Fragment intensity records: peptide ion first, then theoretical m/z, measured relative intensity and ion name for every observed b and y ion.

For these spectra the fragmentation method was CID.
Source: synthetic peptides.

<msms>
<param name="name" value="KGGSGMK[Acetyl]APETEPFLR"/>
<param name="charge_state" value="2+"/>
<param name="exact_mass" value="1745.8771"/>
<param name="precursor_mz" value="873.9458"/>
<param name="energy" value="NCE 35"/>
<mz_values>988.510 1059.547 532.324 759.382 1215.567 856.435 1229.652 762.414 688.345 809.898 985.477 518.239 661.367 1618.789 1417.714 781.388 891.457 1360.693 1572.773 428.721 615.330 1086.525 1459.689 1504.746 1561.768</mz_values>
<intensity_values>100 49 40 36 23 20 17 15 14 10 8 5 5 5 4 3 3 3 3 2 2 2 1 1 1</intensity_values>
<annotation>"y8" "y9" "y4" "b8" "b12" "b9" "y10" "y6" "b7" "y15^2" "b10" "b6" "y5" "y15" "y12" "y14^2" "y7" "y11" "b15" "b9^2" "y10^2" "b11" "b14" "y13" "y14"</annotation>
</msms>

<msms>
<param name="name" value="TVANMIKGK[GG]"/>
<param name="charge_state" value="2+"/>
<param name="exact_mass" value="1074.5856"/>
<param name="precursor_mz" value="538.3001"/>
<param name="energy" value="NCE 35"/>
<mz_values>875.477 438.242 446.272 559.356 201.123 517.244 804.440 690.397 272.160 386.203 487.776 630.328 261.156 402.723 408.226 815.444</mz_values>
<intensity_values>100 59 39 39 26 25 23 14 9 7 7 7 5 4 2 2</intensity_values>
<annotation>"y7" "y7^2" "y3" "y4" "b2" "b5" "y6" "y5" "b3" "b4" "y8^2" "b6" "y1" "y6^2" "b8^2" "b8"</annotation>
</msms>

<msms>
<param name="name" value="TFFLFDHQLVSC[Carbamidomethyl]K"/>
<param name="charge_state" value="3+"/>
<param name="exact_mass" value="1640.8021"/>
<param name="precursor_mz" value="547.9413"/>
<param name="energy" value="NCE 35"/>
<mz_values>697.350 567.274 624.824 249.123 623.816 493.244 396.192 575.290 771.371 394.175 436.226 509.276 606.328</mz_values>
<intensity_values>100 48 35 30 26 15 11 7 7 6 6 6 2</intensity_values>
<annotation>"y11^2" "y9^2" "b10^2" "b2" "y10^2" "y4" "b3" "b9^2" "b6" "y3" "y7^2" "b4" "y5"</annotation>
</msms>

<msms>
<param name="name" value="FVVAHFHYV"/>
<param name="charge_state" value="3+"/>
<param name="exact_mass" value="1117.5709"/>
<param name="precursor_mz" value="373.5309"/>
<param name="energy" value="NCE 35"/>
<mz_values>436.724 351.192 486.259 247.144 501.253 419.722 346.213 387.190 281.150 565.277 118.086 417.250</mz_values>
<intensity_values>100 80 40 12 11 8 7 7 4 3 2 1</intensity_values>
<annotation>"y7^2" "b6^2" "y8^2" "b2" "b8^2" "b7^2" "b3" "y6^2" "y2" "y4" "y1" "b4"</annotation>
</msms>

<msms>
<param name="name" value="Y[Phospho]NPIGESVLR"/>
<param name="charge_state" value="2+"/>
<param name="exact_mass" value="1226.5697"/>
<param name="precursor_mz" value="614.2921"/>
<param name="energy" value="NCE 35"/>
<mz_values>870.504 660.367 568.217 358.080 474.303 435.756 754.281 603.346 1053.465 288.203 455.133 625.238 387.271 773.452 841.313 940.381 492.777 175.119 330.687</mz_values>
<intensity_values>100 85 43 41 25 24 16 13 10 7 7 6 5 5 4 4 2 1 1</intensity_values>
<annotation>"y8" "y6" "b4" "b2" "y4" "y8^2" "b6" "y5" "b9" "y2" "b3" "b5" "y3" "y7" "b7" "b8" "y9^2" "y1" "y6^2"</annotation>
</msms>

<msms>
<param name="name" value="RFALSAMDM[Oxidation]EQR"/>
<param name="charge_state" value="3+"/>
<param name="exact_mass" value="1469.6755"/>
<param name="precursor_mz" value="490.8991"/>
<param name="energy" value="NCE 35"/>
<mz_values>646.367 694.282 413.165 347.645 389.207 648.789 584.760 575.330 579.255 432.220 520.239 777.408 446.721 825.323 175.119 303.178 448.684 375.214 323.687 290.131 892.435 304.177 288.169 896.360 548.742</mz_values>
<intensity_values>100 79 55 40 38 33 27 25 23 22 21 21 20 19 18 18 18 14 12 7 5 3 2 2 1</intensity_values>
<annotation>"b6" "y5" "y6^2" "y5^2" "b7^2" "b11^2" "b10^2" "b5" "y4" "y3" "b9^2" "b7" "b8^2" "y6" "y1" "y2" "y7^2" "b3" "b6^2" "y4^2" "b8" "b2" "b5^2" "y7" "y9^2"</annotation>
</msms>

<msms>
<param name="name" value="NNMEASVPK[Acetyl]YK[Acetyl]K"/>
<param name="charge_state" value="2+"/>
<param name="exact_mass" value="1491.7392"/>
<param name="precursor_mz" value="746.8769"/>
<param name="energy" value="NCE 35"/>
<mz_values>933.540 1004.578 480.282 1133.620 846.508 489.176 560.213 360.134 317.218 1264.661 647.245 1346.641 650.387 632.834 1013.472 229.093 1176.535 689.855 673.824 502.792 588.771 747.440</mz_values>
<intensity_values>100 88 67 60 58 26 26 24 21 19 16 16 15 13 11 9 9 4 2 1 1 1</intensity_values>
<annotation>"y7" "y8" "y3" "y9" "y6" "b4" "b5" "b3" "y2" "y10" "b6" "b11" "y4" "y10^2" "b9" "b2" "b10" "y11^2" "b11^2" "y8^2" "b10^2" "y5"</annotation>
</msms>

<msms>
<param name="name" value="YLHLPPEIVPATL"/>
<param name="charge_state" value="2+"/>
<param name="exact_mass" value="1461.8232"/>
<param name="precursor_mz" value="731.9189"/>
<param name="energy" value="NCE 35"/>
<mz_values>1062.598 401.239 666.372 963.530 500.308 936.540 527.298 615.848 1230.688 233.150 414.214 482.269 531.803 580.329 613.392 624.350 850.446</mz_values>
<intensity_values>100 40 31 10 7 6 5 5 5 3 2 2 1 1 1 1 1</intensity_values>
<annotation>"b9" "y4" "b12^2" "b8" "y5" "y9" "b4" "b11^2" "b11" "y2" "b3" "b8^2" "b9^2" "b10^2" "y6" "b5" "b7"</annotation>
</msms>

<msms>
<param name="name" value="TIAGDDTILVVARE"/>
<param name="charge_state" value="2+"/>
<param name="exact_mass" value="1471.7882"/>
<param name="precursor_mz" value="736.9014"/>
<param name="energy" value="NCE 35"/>
<mz_values>663.375 474.267 686.420 1258.664 573.336 375.199 900.467 999.536 629.836 1187.627 799.504 1098.604 787.383 304.162 1015.578 674.299 1130.605 286.176 594.317 1169.641 215.139 458.225 508.293 565.806 1325.742 400.255</mz_values>
<intensity_values>100 66 43 36 34 30 20 18 14 14 11 11 10 8 8 6 5 4 4 4 3 3 3 3 2 1</intensity_values>
<annotation>"b13^2" "y4" "y6" "y12" "y5" "y3" "b9" "b10" "y12^2" "y11" "y7" "b11" "b8" "y2" "y9" "b7" "y10" "b3" "y11^2" "b12" "b2" "b5" "y9^2" "y10^2" "b13" "y7^2"</annotation>
</msms>

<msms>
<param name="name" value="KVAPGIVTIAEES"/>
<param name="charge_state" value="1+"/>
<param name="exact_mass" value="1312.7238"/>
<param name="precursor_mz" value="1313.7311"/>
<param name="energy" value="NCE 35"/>
<mz_values>1208.688 1015.531 879.566 1079.646 950.603 1086.568 665.434 861.456 566.366 766.482 748.372 548.256 649.304 1185.636</mz_values>
<intensity_values>100 64 62 45 30 27 22 14 9 9 4 3 2 2</intensity_values>
<annotation>"b12" "y10" "b9" "b11" "b10" "y11" "b7" "y8" "b6" "b8" "y7" "y5" "y6" "y12"</annotation>
</msms>

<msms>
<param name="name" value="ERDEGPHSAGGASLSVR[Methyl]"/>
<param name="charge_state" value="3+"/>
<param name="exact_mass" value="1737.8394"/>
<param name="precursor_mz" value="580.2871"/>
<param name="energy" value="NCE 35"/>
<mz_values>760.431 411.180 918.500 454.696 831.468 518.726 703.410 490.215 401.178 669.842 575.351 547.237 605.320 530.221 646.388 488.319 528.283 375.235 821.354 587.242 626.271 727.355 684.295 682.813 726.329 286.151 189.135 775.863 459.754 288.203 380.719 342.651 416.238 1055.559</mz_values>
<intensity_values>100 57 56 53 52 50 37 33 30 29 28 27 27 25 15 12 12 11 11 10 9 8 7 6 6 5 4 4 3 2 2 1 1 1</intensity_values>
<annotation>"y8" "b7^2" "y10" "b8^2" "y9" "b10^2" "y7" "b9^2" "b3" "y14^2" "y5" "b11^2" "y13^2" "b4" "y6" "y4" "y11^2" "y3" "b7" "b5" "b13^2" "y15^2" "b6" "b14^2" "b15^2" "b2" "y1" "b16^2" "y10^2" "y2" "y8^2" "b6^2" "y9^2" "y11"</annotation>
</msms>

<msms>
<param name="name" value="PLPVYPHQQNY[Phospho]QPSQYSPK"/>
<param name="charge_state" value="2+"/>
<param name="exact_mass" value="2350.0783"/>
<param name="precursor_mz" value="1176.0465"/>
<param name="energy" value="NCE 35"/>
<mz_values>1127.520 891.386 972.917 1022.452 842.859 806.404 1547.653 570.329 1054.467 1781.764 1545.689 1684.712 1291.535 932.499 804.440 1060.557 934.463 1417.630 407.265 1419.594 494.261 622.320 773.348 929.420 1102.994 587.804 667.381 710.301 1944.828</mz_values>
<intensity_values>100 52 38 33 32 29 17 14 14 14 11 11 9 8 6 6 5 5 4 4 3 3 2 2 2 1 1 1 1</intensity_values>
<annotation>"y18^2" "y14^2" "y15^2" "y16^2" "y13^2" "y7" "y12" "b5" "b17^2" "y14" "b12" "y13" "y10" "b8" "b7" "b9" "y8" "b11" "b4" "y11" "y4" "y5" "b12^2" "b15^2" "b18^2" "b10^2" "b6" "y11^2" "y15"</annotation>
</msms>